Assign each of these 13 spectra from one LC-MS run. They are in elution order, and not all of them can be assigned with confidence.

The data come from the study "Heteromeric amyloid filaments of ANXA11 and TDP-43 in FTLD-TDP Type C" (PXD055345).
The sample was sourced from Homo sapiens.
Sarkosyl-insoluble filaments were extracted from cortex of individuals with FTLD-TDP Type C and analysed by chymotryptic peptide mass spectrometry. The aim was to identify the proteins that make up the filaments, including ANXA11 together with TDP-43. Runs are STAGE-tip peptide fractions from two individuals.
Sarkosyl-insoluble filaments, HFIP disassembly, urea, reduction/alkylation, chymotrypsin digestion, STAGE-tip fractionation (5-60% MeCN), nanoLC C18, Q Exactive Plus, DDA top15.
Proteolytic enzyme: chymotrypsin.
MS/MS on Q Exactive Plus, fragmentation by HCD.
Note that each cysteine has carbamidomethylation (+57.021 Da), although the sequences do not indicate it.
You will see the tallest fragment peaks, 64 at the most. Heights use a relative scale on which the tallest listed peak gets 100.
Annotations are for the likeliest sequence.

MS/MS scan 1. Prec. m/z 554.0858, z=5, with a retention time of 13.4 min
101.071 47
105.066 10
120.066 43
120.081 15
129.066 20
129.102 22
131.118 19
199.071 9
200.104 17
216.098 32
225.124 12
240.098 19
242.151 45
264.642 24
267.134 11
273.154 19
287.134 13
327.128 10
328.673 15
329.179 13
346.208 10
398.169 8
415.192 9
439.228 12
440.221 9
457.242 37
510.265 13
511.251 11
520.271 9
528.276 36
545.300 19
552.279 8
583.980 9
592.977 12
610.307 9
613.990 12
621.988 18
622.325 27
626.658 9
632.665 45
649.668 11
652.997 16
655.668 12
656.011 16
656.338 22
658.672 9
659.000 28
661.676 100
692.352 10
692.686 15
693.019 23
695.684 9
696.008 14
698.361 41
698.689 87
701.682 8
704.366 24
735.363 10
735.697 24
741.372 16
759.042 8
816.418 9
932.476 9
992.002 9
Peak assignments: 120.066: y1; 267.134: y2; 520.271: y9++; 632.665: y17+++; 992.002: y18++; 661.676: y18+++; 704.366: y19+++; 242.151: b2; 329.179: b3; 457.242: b4; 528.276: b5; 656.338: b6; 225.124: b2-NH3; 439.228: b4-H2O; 440.221: b4-NH3; 510.265: b5-H2O; 511.251: b5-NH3; 692.352: p++++; 216.098: internal SGA; 287.134: internal SQA; 415.192: internal QSQA; 101.071: immonium Q; 120.081: immonium F
Possible sequences: {"LQSQAQQSGAQQTKKDKDKKN[Deamidated]ASFT": "low, 60%", "LQSQAQQSGAQ[Deamidated]QTKKDKDKKNASFT": "very low, 5%"}
These differ only in where the modification sits.

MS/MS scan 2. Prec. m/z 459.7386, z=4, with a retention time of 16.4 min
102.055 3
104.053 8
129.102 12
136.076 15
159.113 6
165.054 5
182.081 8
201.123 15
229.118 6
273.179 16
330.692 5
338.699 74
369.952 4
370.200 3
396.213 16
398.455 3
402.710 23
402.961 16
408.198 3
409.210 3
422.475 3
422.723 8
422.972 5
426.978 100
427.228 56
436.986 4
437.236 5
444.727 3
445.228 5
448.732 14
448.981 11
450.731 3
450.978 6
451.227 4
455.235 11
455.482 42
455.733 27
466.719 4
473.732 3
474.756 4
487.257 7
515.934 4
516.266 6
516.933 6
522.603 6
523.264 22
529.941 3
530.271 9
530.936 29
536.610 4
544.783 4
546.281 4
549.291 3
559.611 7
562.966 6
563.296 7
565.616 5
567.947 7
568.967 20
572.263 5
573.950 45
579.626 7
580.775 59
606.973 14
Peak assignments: 338.699: y5++; 396.213: y6++; 408.198: y9+++; 536.610: y12+++; 402.710: y12++++; 579.626: y13+++; 229.118: b2; 523.264: b8++; 580.775: b9++; 562.966: b13+++; 445.228: y3-NH3; 546.281: y4-NH3; 444.727: y7-H2O++; 572.263: b9-NH3++; 201.123: a2; 455.235: p-H2O++++; 455.482: p-NH3++++; 102.055: immonium E; 104.053: immonium M; 402.961: y12++++ M+1; 455.733: p-NH3++++ M+1; 563.296: b13+++ M+1
Possible sequences: {"VETKRRCDDLTRRM": "high, 90%"}

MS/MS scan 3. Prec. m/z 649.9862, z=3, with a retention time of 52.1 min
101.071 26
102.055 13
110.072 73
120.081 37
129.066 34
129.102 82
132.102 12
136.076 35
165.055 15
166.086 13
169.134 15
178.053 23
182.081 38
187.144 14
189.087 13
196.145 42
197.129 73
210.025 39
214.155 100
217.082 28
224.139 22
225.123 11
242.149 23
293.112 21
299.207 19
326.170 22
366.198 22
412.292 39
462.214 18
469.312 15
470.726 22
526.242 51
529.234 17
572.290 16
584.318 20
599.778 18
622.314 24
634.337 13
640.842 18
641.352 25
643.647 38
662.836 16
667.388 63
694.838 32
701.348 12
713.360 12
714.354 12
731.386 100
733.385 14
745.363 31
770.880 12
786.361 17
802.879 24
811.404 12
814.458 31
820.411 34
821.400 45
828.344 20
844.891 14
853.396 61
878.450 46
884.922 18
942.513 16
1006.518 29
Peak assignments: 132.102: y1; 634.337: y5; 731.386: y6; 366.198: y6++; 878.450: y7; 1006.518: y8; 572.290: y9++; 694.838: y12++; 745.363: y13++; 802.879: y14++; 853.396: y15++; 242.149: b2; 667.388: y6-CH4SO; 714.354: y6-NH3; 814.458: y7-CH4SO; 942.513: y8-CH4SO; 662.836: y12-CH4SO++; 713.360: y13-CH4SO++; 770.880: y14-CH4SO++; 821.400: y15-CH4SO++; 844.891: y15-NH3++; 224.139: b2-H2O; 225.123: b2-NH3; 326.170: b3-NH3; 786.361: b8-H2O; 462.214: b9-H2O++; 526.242: b10-H2O++; 599.778: b11-H2O++; 101.071: a1; 214.155: a2; 643.647: p-H2O+++; 189.087: internal TD-CO; 217.082: internal TD; 110.072: immonium H; 120.081: immonium F
Possible sequences: {"QITDTTGSHQFPAM[Oxidation]QRL with an M+1 precursor": "very high, 99%"}

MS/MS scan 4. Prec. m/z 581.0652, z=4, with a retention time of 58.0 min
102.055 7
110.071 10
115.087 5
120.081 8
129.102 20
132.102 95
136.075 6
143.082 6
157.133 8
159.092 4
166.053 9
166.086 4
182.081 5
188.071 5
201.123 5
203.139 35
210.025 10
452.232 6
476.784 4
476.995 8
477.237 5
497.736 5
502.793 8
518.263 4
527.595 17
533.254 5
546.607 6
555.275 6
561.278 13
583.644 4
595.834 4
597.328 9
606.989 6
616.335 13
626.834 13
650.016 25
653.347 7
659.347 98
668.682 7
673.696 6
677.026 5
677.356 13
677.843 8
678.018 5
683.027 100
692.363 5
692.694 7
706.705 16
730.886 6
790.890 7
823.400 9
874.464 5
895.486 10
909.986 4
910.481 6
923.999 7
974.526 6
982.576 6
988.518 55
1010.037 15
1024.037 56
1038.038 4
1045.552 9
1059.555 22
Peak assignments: 132.102: y1; 203.139: y2; 982.576: b8; 595.834: b10++; 895.486: b15++; 597.328: b15+++; 923.999: b16++; 616.335: b16+++; 988.518: b17++; 659.347: b17+++; 1024.037: b18++; 683.027: b18+++; 1059.555: b19++; 706.705: b19+++; 201.123: a2; 115.087: internal AA-CO; 143.082: internal AA; 102.055: immonium E; 110.071: immonium H
Possible sequences: {"IDKVRQLEAHNRSLEGEAAAL with an M+1 precursor": "high, 90%"}

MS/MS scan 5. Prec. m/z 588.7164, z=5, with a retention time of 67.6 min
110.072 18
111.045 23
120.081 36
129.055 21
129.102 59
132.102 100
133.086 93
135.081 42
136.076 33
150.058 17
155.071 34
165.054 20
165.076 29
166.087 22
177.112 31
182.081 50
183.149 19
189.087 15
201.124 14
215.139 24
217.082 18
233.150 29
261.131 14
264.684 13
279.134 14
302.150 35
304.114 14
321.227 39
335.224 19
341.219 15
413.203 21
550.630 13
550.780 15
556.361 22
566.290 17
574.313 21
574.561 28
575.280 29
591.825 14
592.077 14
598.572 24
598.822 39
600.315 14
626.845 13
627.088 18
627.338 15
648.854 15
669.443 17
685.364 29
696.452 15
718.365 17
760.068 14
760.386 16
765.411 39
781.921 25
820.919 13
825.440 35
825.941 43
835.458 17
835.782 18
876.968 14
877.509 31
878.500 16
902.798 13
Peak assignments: 132.102: y1; 233.150: y2; 556.361: b5; 669.443: b6; 335.224: b6++; 566.290: b15+++; 765.411: b21+++; 835.458: b23+++; 902.798: b25+++; 215.139: y2-H2O; 627.338: y6-H2O; 718.365: b13-H2O++; 304.114: internal SES; 341.219: internal VIQ; 413.203: internal PLSD; 110.072: immonium H
Possible sequences: {"KRTAVIQESESHSKN[Deamidated]GAKVELPLSDTL with an M+1 precursor": "high, 85%"}

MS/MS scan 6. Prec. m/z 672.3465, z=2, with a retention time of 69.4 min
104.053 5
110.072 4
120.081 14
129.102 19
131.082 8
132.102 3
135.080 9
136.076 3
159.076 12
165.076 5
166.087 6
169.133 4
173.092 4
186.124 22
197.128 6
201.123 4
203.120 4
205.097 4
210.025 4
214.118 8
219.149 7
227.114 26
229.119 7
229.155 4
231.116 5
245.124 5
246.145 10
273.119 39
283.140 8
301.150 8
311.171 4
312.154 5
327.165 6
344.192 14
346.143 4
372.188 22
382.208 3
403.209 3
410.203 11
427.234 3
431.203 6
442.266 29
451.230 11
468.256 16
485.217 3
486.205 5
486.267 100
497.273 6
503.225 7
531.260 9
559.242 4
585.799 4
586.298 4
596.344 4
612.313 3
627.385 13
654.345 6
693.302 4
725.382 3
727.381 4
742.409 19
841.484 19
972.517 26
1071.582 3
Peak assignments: 132.102: y1; 246.145: y2; 442.266: y4; 627.385: y6; 742.409: y7; 841.484: y8; 972.517: y9; 1071.582: y10; 159.076: b2; 273.119: b3; 372.188: b4; 503.225: b5; 229.119: y2-NH3; 725.382: y7-NH3; 485.217: b5-H2O; 486.205: b5-NH3; 131.082: a2; 245.124: a3; 344.192: a4; 301.150: internal DGK; 311.171: internal PVN; 346.143: internal MVD; 104.053: immonium M
Possible sequences: {"SANVMVDGKPVNL": "high, 90%"}

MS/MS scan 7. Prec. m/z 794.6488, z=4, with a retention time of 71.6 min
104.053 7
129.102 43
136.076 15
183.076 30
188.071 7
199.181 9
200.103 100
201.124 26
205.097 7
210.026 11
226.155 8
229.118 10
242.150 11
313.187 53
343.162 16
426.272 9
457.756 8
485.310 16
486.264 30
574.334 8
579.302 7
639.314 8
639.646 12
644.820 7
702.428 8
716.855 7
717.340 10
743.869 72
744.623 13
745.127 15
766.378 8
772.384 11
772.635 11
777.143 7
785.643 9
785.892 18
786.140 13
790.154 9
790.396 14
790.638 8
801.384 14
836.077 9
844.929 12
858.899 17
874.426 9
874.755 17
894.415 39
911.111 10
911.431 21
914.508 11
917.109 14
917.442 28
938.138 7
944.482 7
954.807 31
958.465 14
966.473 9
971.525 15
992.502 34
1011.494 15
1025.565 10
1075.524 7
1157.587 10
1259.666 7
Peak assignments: 574.334: y5; 702.428: y6; 914.508: y8; 457.756: y8++; 971.525: y9; 486.264: y9++; 1157.587: y11; 579.302: y11++; 644.820: y12++; 743.869: y14++; 801.384: y15++; 858.899: y16++; 894.415: y17++; 958.465: y18++; 639.314: y18+++; 1075.524: y20++; 717.340: y20+++; 836.077: y23+++; 874.426: y24+++; 917.109: y25+++; 954.807: y26+++; 992.502: y27+++; 744.623: y27++++; 200.103: b2; 313.187: b3; 426.272: b4; 1025.565: b9; 1259.666: b11; 844.929: b15++; 242.150: y2-H2O; 183.076: b2-NH3; 790.154: p-NH3++++; 201.124: internal LD-CO; 229.118: internal LD; 104.053: immonium M; 136.076: immonium Y; 639.646: y18+++ M+1; 874.755: y24+++ M+1; 917.442: y25+++ M+1
Possible sequences: {"AQLIQDKLDAYKADDPTMGEGPDKARSQL with an M+1 precursor": "very high, 99%"}

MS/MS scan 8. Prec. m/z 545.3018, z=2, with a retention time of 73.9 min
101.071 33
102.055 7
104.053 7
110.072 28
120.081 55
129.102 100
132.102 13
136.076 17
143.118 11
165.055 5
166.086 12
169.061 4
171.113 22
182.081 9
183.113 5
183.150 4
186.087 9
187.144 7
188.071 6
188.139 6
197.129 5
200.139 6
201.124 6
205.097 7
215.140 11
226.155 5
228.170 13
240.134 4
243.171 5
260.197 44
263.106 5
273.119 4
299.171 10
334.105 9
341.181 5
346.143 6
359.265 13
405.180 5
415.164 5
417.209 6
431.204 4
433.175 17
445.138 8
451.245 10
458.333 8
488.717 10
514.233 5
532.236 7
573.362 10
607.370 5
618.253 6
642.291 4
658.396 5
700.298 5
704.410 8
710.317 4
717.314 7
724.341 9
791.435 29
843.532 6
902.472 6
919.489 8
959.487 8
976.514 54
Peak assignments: 132.102: y1; 260.197: y2; 359.265: y3; 458.333: y4; 573.362: y5; 791.435: y7; 919.489: y8; 976.514: y9; 171.113: b2; 299.171: b3; 243.171: y2-NH3; 902.472: y8-NH3; 451.245: y8-H2O++; 959.487: y9-NH3; 143.118: a2; 273.119: internal GQS; 334.105: internal SMD; 346.143: internal MDV; 433.175: internal SMDV; 101.071: immonium Q; 104.053: immonium M
Possible sequences: {"IGQSMDVVKL": "very high, 99%"}

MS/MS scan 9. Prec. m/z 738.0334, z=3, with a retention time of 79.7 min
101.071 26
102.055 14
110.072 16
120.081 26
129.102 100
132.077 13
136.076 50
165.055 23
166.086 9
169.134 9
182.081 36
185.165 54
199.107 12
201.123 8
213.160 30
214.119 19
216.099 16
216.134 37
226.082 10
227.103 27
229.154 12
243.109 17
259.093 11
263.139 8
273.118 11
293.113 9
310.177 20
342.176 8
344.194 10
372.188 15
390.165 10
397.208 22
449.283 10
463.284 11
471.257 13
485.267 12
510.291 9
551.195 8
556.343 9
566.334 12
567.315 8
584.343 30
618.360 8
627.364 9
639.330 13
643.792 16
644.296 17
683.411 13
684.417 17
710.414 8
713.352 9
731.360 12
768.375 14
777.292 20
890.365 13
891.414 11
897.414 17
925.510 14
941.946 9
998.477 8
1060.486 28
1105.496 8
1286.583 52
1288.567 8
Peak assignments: 182.081: y1; 310.177: y2; 397.208: y3; 199.107: y3++; 510.291: y4; 639.330: y5; 768.375: y6; 897.414: y7; 1060.486: y8; 1286.583: y10; 643.792: y10++; 213.160: b2; 485.267: b5; 584.343: b6; 683.411: b7; 925.510: b9; 566.334: b6-H2O; 567.315: b6-NH3; 185.165: a2; 556.343: a6; 201.123: internal IS; 214.119: internal VN; 216.099: internal SQ; 216.134: internal SK; 227.103: internal PE; 243.109: internal NQ; 259.093: internal EE; 273.118: internal SQG; 293.113: internal EY; 342.176: internal VNQ; 372.188: internal VSQG; 390.165: internal PEY; 551.195: internal EYEE; 777.292: internal PEYEEE; 101.071: immonium Q; 102.055: immonium E; 136.076: immonium Y; 644.296: y10++ M+1; 684.417: b7 M+1
Possible sequences: {"LVSQGVVNQPEYEEEISKY with an M+1 precursor": "very high, 99%"}

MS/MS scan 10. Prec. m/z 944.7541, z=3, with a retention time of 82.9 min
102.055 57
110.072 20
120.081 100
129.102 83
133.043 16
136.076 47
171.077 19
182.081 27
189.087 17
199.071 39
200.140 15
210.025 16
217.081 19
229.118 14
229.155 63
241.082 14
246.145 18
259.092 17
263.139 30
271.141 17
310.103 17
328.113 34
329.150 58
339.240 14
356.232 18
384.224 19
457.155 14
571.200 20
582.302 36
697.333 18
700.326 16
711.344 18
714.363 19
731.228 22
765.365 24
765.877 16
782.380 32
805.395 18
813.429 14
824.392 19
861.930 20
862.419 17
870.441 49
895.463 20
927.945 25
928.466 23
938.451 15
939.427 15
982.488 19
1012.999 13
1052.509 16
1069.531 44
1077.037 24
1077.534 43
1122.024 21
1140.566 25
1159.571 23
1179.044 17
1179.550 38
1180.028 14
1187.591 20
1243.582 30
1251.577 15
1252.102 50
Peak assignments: 246.145: y2; 582.302: y5; 711.344: y6; 782.380: y7; 895.463: y8; 982.488: y9; 1069.531: y10; 1140.566: y11; 765.365: y14++; 870.441: y16++; 927.945: y17++; 1122.024: y20++; 1179.044: y21++; 1243.582: y22++; 217.081: b2; 229.118: y2-NH3; 1052.509: y10-NH3; 861.930: y16-NH3++; 199.071: b2-H2O; 328.113: b3-H2O; 457.155: b4-H2O; 571.200: b5-H2O; 731.228: b6-H2O; 102.055: a1; 189.087: a2; 339.240: internal PIK; 110.072: immonium H; 133.043: immonium C(cam); 1179.550: y21++ M+1
Possible sequences: {"ESEENCEVDPIKCTASSLAEHQANL with an M+1 precursor": "very high, 99%"}

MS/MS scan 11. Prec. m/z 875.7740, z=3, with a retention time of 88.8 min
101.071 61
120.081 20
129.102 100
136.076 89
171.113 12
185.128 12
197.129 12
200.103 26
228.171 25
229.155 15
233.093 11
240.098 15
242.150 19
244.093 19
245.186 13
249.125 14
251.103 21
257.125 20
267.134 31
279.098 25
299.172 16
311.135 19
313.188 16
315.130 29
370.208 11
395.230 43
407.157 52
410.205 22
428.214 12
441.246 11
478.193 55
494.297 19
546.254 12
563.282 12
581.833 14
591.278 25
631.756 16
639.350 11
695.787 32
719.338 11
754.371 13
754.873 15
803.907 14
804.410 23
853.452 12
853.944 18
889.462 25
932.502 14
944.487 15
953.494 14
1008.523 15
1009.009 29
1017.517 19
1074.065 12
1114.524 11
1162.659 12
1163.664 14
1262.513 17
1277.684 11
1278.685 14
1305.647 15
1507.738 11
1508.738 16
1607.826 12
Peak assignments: 267.134: y2; 395.230: y3; 494.297: y4; 1162.659: y11; 581.833: y11++; 1277.684: y12; 639.350: y12++; 1507.738: y14; 754.371: y14++; 803.907: y15++; 279.098: b2; 407.157: b3; 478.193: b4; 591.278: b5; 719.338: b6; 249.125: y2-H2O; 251.103: a2; 563.282: a5; 171.113: internal AV; 185.128: internal AL; 200.103: internal QA; 228.171: internal VK; 242.150: internal LQ; 244.093: internal DQ; 257.125: internal QQ; 299.172: internal QAV; 313.188: internal QAL; 315.130: internal DQA; 370.208: internal LQQ; 428.214: internal DQAL; 441.246: internal QALQ; 101.071: immonium Q; 120.081: immonium F; 136.076: immonium Y; 754.873: y14++ M+1; 804.410: y15++ M+1; 1163.664: y11 M+1; 1278.685: y12 M+1; 1508.738: y14 M+1
Possible sequences: {"YDQALQQAVVDDDANNAKAVVKTF with an M+2 precursor": "very high, 98%"}

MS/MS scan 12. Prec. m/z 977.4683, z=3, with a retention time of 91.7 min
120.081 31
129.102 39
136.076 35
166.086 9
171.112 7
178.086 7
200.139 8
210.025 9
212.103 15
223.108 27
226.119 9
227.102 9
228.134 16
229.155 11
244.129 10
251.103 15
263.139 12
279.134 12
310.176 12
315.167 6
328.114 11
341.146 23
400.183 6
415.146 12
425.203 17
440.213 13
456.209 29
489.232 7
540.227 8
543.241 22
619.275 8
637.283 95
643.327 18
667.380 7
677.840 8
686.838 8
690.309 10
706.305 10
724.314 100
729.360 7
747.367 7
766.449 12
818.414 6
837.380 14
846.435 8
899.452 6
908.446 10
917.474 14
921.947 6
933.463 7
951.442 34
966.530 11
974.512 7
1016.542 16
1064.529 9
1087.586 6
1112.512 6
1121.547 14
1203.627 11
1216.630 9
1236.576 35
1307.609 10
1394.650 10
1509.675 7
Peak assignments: 310.176: y2; 425.203: y3; 540.227: y4; 637.283: y5; 724.314: y6; 951.442: y8; 1064.529: y9; 1121.547: y10; 1236.576: y11; 1307.609: y12; 1394.650: y13; 1509.675: y14; 251.103: b2; 690.309: b6; 818.414: b7; 917.474: b8; 1016.542: b9; 1087.586: b10; 1216.630: b11; 619.275: y5-H2O; 706.305: y6-H2O; 223.108: a2; 171.112: internal VA; 200.139: internal IN-CO; 212.103: internal PN; 228.134: internal IN; 244.129: internal DK; 315.167: internal NIS; 328.114: internal PDD; 341.146: internal PNE; 400.183: internal N[Deamidated]GIN; 415.146: internal SPDD; 440.213: internal PNEV; 456.209: internal PDDK; 667.380: internal PNEVKV; 120.081: immonium F; 136.076: immonium Y
Possible sequences: {"YSPNEVKVVAEGFDSAN[Deamidated]GINISPDDKY with an M+1 precursor": "high, 90%"}

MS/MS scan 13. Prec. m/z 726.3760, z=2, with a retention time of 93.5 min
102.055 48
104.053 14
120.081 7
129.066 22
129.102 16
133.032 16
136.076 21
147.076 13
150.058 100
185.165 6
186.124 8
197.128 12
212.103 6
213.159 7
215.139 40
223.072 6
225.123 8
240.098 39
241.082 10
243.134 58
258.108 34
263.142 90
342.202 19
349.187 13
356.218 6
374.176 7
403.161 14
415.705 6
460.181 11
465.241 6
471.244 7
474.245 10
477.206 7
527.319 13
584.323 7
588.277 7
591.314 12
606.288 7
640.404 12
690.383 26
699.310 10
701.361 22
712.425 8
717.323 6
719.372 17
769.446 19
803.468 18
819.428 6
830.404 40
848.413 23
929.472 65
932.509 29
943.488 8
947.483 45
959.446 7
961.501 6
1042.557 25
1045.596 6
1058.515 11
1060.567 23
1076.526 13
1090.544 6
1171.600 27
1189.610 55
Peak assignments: 150.058: y1; 263.142: y2; 258.108: b2; 606.288: b5; 719.372: b6; 848.413: b7; 947.483: b8; 474.245: b8++; 1060.567: b9; 1189.610: b10; 374.176: y3-H2O; 240.098: b2-H2O; 241.082: b2-NH3; 403.161: b3-H2O; 460.181: b4-H2O; 588.277: b5-H2O; 701.361: b6-H2O; 830.404: b7-H2O; 415.705: b7-H2O++; 929.472: b8-H2O; 465.241: b8-H2O++; 1042.557: b9-H2O; 1171.600: b10-H2O; 102.055: a1; 185.165: internal VI-CO; 186.124: internal GK; 213.159: internal VI; 215.139: internal IE-CO; 225.123: internal IE-H2O; 243.134: internal IE; 342.202: internal IEV; 349.187: internal YGK; 356.218: internal IEI; 471.244: internal EVIE; 104.053: immonium M; 136.076: immonium Y
Possible sequences: {"EQYGKIEVIEIM": "very high, 99%"}